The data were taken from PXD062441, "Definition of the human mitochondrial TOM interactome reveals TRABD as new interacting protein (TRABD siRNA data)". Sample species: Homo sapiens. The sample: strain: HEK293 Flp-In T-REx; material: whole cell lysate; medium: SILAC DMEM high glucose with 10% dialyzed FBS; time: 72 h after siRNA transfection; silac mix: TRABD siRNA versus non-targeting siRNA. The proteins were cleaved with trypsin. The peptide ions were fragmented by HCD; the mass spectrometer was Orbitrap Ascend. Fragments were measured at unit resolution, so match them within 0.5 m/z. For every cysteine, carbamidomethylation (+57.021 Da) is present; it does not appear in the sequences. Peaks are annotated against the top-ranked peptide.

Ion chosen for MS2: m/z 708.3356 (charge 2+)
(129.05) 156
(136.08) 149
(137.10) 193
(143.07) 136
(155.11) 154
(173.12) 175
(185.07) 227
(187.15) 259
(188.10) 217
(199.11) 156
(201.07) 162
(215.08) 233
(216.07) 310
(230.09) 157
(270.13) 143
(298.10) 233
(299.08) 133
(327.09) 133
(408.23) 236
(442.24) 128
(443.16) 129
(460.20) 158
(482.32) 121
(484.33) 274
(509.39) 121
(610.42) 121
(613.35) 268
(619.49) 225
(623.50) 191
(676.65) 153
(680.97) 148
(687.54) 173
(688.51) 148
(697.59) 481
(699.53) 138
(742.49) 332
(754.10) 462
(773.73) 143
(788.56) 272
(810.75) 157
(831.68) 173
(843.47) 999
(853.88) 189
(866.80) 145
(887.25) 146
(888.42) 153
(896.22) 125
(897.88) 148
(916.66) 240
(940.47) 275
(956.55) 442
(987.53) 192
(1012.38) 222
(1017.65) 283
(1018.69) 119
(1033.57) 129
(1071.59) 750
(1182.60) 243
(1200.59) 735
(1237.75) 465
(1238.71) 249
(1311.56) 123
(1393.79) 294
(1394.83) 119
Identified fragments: 185.07 y(1), 298.10 y(2), 484.33 y(3), 613.35 y(4), 742.49 y(5), 843.47 y(6), 956.55 y(7), 1071.59 y(8), 1200.59 y(9), 216.07 b(2), 460.20 b(4), 1182.60 y(9)-18, 199.11 b(2)-17, 327.09 b(3)-18, 442.24 b(4)-18, 443.16 b(4)-17, 699.53 precursor-18^2
Assignment: NTEDLTEEWLR[Label:13C(6)15N(4)], probability 0.99
PTMs: a heavy SILAC label on R11 | Calculated monoisotopic mass: 1414.6604 Da | Explained intensity: 38% | Cleavages seen: 9 of 10 | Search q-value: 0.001 | Stretches of unproven order: N1-T2